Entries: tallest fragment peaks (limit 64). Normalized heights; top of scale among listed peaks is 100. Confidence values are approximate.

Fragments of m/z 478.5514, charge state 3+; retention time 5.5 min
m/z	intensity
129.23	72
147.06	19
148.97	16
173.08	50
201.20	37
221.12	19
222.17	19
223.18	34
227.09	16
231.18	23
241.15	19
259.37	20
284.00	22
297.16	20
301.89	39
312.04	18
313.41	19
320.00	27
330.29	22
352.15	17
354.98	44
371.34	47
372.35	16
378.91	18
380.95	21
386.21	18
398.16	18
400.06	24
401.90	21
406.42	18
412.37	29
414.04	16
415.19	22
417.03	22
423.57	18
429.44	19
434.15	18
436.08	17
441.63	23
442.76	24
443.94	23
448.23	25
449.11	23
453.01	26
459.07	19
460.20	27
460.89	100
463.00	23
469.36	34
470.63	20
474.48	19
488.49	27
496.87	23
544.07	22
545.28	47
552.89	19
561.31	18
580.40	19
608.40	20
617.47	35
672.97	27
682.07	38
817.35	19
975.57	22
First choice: AEEEAGKEENEAK - secure, 99%
Mods: none
Molecular formula: C57H92N16O27
Mass error: +0.4 ppm
Bonds covered: 7 of 12
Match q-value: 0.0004
Source protein: Transmembrane protein 132A (Tmem132a, Q922P8)
Protein's organism: Mus musculus
Interpreted peaks: 147.06 y1; 231.18 y4++; 453.01 y8++; 975.57 y9; 488.49 y9++; 552.89 y10++; 617.47 y11++; 682.07 y12++; 201.20 b2; 459.07 b4; 129.23 y1-H2O; 312.04 b3-H2O; 173.08 a2; 330.29 b3 or y3-NH3

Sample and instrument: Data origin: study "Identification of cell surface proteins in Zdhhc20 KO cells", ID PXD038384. Taxon: Mus musculus. Sample details: material: pancreatic cancer cells; genotype: wild type (parental); extract: cell surface biotinylation enrichment. Proteolysis was carried out with trypsin. Acquisition: HCD on Orbitrap Fusion Lumos. Fragment tolerance: 0.5 m/z.